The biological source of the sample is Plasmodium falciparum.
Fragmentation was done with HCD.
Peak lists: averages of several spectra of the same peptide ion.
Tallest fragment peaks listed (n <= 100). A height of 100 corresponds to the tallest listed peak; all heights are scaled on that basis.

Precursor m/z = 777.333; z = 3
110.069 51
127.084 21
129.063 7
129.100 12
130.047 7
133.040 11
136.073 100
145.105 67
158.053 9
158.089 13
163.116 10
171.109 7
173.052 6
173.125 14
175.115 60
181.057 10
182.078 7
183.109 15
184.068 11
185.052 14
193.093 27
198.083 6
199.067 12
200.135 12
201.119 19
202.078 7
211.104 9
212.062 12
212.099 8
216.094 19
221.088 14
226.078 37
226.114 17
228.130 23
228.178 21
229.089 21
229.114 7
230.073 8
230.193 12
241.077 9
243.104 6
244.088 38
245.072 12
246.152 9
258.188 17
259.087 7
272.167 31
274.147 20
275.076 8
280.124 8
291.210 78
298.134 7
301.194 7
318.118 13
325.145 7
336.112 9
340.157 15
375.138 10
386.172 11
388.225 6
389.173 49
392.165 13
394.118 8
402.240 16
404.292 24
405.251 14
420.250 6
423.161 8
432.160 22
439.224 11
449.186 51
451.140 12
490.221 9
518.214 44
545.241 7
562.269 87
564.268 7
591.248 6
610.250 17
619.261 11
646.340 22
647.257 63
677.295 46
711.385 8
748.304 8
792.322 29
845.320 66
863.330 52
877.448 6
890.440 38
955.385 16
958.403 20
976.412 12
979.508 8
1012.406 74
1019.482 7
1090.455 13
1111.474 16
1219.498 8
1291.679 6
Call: [+144.1021]-EDEEESLNEVGYDDIGGC[+57.0215]R
Probability: 99%
Theoretical neutral mass: 2328.9774 Da | Residues whose order the peaks leave open: E5-S6, G17-C18
Labelled peaks: 175.115 = y1 +R | 392.165 = y3 +GC[+57.0215] | 449.186 = y4 +G | 562.269 = y5 +I | 677.295 = y6 +D | 792.322 = y7 +D | 955.385 = y8 +Y | 1012.406 = y9 +G | 1111.474 = y10 +V | 274.147 = b1 +[+144.1021]-E | 389.173 = b2 +D | 518.214 = b3 +E | 647.257 = b4 +E | 863.330 = b6 +ES | 976.412 = b7 +L | 1090.455 = b8 +N | 1219.498 = b9 +E | 158.089 = y1-NH3 | 318.118 = y2-NH3 | 375.138 = y3-NH3 | 432.160 = y4-NH3 | 545.241 = y5-NH3 | 845.320 = b6-H2O | 958.403 = b7-H2O | 246.152 = a1 | 490.221 = a3 | 619.261 = a4 | 171.109 = internal IG | 173.125 = internal SL-CO | 183.109 = internal SL-H2O | 193.093 = internal GY-CO | 200.135 = internal LN-CO | 201.119 = internal SL | 211.104 = internal EV-H2O | 216.094 = internal NE-CO | 221.088 = internal GY | 226.078 = internal NE-H2O | 228.130 = internal LN | 229.114 = internal EV | 241.077 = internal EE-H2O | 244.088 = internal NE | 245.072 = internal DE | 259.087 = internal EE | 275.076 = internal GGC[+57.0215] | 336.112 = internal GYD | 394.118 = internal YDD | 451.140 = internal GYDD | 133.040 = Imm-C(cam) | 136.073 = Imm-Y | 145.105 = whole tag